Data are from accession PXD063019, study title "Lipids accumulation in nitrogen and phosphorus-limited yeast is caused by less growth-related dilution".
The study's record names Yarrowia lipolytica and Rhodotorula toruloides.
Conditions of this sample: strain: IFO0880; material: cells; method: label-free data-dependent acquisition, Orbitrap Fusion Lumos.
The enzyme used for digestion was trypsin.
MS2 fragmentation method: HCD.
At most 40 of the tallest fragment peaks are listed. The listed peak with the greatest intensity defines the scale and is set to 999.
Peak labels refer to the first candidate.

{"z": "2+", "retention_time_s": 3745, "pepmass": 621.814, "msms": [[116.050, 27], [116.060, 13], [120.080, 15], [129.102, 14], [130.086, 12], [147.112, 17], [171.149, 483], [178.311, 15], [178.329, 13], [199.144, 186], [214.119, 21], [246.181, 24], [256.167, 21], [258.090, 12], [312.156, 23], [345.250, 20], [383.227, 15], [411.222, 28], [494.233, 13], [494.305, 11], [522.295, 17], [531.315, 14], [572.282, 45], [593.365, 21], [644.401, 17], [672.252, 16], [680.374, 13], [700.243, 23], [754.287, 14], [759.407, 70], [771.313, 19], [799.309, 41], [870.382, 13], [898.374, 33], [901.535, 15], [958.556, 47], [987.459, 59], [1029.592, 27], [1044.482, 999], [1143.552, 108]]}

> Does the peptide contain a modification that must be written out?
Yep: N-ethylmaleimide on C4 and N-ethylmaleimide on C6.

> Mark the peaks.
147.11 = y_1+ +K; 246.18 = y_2+ +V; 345.25 = y_3+ +V; 759.41 = y_6+ +SC[Nethylmaleimide]V; 987.46 = y_7+ +C[Nethylmaleimide]; 494.23 = y_7++; 1044.48 = y_8+ +G; 1143.55 = y_9+ +V; 572.28 = y_9++; 199.14 = b_2+ +VV; 256.17 = b_3+ +G; 799.31 = b_6+ +C[Nethylmaleimide]SC[Nethylmaleimide]; 898.37 = b_7+ +V; 129.10 = y_1-H2O+; 130.09 = y_1-NH3+; 171.15 = a_2+; 771.31 = a_6+; 870.38 = a_7+

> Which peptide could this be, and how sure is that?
{"VVGC[Nethylmaleimide]SC[Nethylmaleimide]VVVK": "99%"}

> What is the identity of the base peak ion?
You are looking at y_8+ at m/z 1044.482, which corresponds to the last 8 residues (GCSCVVVK), charge 1+.